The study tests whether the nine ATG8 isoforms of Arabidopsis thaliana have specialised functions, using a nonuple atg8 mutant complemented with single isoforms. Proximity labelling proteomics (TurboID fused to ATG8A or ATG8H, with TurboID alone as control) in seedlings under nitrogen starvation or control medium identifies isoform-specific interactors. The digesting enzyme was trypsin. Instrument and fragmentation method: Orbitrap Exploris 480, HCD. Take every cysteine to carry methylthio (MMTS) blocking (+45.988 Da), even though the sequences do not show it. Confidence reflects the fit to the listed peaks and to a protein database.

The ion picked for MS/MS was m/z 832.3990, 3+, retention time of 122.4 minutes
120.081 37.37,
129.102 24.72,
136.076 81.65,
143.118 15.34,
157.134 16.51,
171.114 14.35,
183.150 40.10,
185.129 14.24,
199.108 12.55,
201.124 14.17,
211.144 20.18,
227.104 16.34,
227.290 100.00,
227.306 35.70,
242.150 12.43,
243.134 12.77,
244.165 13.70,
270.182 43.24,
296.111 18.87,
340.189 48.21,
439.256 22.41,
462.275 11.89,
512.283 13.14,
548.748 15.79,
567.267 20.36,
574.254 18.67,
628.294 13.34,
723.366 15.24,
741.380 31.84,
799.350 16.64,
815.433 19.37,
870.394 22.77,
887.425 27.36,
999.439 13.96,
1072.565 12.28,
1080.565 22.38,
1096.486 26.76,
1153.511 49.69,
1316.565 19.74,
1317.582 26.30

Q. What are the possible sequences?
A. ALGDDIGVPIEVYGPEATMTGICK
Confidence in the match: near certain

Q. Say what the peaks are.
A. y1-H2O 129.102 | Y immonium 136.076 | a2 157.134 | b2 185.129 | b3 242.150 | int. IGV 270.182 | y2 296.111 | int. PIE 340.189 | int. VPIE 439.256 | y10 2+ 548.748 | y5 567.267 | b8-H2O 723.366 | b8 741.380 | y7 799.350 | y8 870.394 | y9 999.439 | b11 1080.565 | y10 1096.486 | y11 1153.511 | y12 1316.565

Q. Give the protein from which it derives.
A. ATP-citrate synthase alpha chain protein 1 (ACLA-1, Q9SGY2), residues 390 to 413.

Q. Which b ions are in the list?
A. b2, b3, b8 and b11.

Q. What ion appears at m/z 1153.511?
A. The ion y11 accounts for m/z 1153.511: the last 11 residues (GPEATMTGICK), charge 1+.